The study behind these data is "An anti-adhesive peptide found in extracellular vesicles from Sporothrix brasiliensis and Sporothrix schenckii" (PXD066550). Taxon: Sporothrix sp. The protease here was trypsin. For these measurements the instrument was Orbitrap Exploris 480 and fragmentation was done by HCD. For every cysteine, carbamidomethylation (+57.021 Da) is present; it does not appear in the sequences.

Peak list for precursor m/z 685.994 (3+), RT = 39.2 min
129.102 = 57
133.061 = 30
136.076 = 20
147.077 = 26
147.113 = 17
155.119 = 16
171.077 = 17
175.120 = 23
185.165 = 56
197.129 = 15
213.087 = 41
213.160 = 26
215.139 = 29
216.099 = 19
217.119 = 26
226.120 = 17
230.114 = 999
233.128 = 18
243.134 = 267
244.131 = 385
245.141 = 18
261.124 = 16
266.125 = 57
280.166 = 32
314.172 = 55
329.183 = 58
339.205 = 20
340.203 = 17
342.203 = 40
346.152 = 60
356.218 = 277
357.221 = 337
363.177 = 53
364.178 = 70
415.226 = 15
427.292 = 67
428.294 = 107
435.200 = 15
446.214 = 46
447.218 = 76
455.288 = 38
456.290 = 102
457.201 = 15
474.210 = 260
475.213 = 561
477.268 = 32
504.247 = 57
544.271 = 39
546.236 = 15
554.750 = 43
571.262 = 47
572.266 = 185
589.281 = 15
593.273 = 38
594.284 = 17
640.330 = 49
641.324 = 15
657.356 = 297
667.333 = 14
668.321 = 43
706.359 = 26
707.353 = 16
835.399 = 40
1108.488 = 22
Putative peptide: TNVHHFSGNNIELGTACGK (90%)
Modifications: only the fixed ones
Chemical formula: C86H134N28O29S
Share of listed intensity explained: 11%
Backbone bonds with an ion: 8 of 18
Protein match: 60S ribosomal protein L30 (RPL30, A0ABP0D1W2)
Observed mass: 2054.960 Da
Assigned peaks:
  147.113 y1+
  435.200 y4+
  593.273 y6+
  706.359 y7+
  835.399 y8+
  216.099 b2+
  589.281 b5+
  1108.488 b10+
  554.750 b10++
  129.102 y1-H2O+
  346.152 y3-H2O+
  571.262 b5-H2O+
  572.266 b5-NH3+
  546.236 b10-NH3++